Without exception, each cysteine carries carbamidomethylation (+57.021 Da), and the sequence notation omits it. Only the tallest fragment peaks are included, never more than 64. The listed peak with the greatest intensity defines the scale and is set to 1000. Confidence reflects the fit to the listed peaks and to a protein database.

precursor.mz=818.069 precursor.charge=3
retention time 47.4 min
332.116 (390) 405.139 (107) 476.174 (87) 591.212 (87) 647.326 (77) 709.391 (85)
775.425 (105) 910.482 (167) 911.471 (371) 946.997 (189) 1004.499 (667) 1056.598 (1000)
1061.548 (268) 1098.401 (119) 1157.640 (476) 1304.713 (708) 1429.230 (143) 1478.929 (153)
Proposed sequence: SDELDAAW(diox)DLFTPALKELEEK [35%]
Precursor neutral mass: 2451.185 Da
Interpreted peaks: 405.139: int AW(diox)D; 647.326: y5; 709.391: y12++; 775.425: y6; 911.471: y15++; 946.997: y16++; 1004.499: y17++; 1056.598: y9; 1157.640: y10; 1304.713: y11

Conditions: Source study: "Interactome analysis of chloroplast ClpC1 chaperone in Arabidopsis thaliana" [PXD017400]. The sample was taken from Arabidopsis thaliana. The sample: material: rosette leaf, StrepTactin affinity eluate. The proteins were cleaved with trypsin. The instrument in this experiment was Q Exactive.